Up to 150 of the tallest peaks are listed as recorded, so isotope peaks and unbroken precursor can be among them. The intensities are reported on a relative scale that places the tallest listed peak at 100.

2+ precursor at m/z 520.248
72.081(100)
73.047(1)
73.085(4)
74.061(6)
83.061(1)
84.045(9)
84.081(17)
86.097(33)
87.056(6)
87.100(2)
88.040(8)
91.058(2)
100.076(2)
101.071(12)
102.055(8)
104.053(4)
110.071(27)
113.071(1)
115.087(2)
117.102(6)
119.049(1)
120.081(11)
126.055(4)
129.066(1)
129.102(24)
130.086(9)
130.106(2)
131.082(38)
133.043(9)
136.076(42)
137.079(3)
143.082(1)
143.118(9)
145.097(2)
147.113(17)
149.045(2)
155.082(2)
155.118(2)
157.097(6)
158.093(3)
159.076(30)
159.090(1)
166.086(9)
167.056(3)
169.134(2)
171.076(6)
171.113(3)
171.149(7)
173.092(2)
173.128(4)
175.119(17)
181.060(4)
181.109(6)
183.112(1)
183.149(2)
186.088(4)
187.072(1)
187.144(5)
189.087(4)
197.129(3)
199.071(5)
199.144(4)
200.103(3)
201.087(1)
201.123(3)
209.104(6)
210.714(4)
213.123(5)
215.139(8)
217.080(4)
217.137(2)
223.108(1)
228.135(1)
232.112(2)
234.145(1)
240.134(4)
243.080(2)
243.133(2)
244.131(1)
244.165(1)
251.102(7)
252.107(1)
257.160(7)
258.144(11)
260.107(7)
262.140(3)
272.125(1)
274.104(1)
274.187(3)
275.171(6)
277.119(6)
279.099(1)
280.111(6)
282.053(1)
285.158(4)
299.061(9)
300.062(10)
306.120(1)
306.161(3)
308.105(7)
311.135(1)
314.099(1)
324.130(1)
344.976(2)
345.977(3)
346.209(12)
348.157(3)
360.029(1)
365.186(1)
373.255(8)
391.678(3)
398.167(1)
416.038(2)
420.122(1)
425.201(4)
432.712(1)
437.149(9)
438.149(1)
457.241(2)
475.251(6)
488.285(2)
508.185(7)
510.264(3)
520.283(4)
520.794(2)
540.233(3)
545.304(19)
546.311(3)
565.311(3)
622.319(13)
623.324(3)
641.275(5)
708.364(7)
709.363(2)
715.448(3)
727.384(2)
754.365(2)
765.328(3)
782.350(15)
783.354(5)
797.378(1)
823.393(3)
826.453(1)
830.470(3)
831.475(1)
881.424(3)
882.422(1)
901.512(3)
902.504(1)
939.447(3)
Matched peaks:
y1 +K: 147.11
y2 +Q: 275.17
y3 +A: 346.21
y4 +E: 475.25
y5 +F: 622.32
y6 +C(cam): 782.35
y6(2+): 391.68
y7 +V: 881.42
b2 +SA: 159.08
b3 +V: 258.14
b7: 765.33
y1-18: 129.10
y1-17: 130.09
y2-18: 257.16
y4-18: 457.24
b3-18: 240.13
a2: 131.08
internal FEA: 348.16
internal C(cam)FE: 437.15
internal C(cam)FEA: 508.19
imm V: 72.08
imm E-18: 84.05
imm K-17: 84.08
imm Q: 101.07
imm E: 102.06
imm F: 120.08
imm C(cam): 133.04
imm V iso1: 73.09
y1-18 iso1: 130.11
internal C(cam)FE iso1: 438.15
y5 iso1: 623.32
y6 iso1: 783.35
y7 iso1: 882.42
Peptide matches:
1) SAVC(cam)FEAQK (confidence 99%)
Modified residues: carbamidomethylation on C4
Calculated mass: 1038.4804 Da
Intensity explained: 45%
Bonds covered: 7 of 8
Residues whose order the peaks leave open: S1-A2

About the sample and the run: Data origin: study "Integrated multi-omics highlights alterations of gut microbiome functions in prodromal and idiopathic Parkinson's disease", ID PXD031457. Sample conditions: organism: human gut metagenome; material: feces. Proteins were digested with trypsin. Acquisition was done on Q Exactive HF.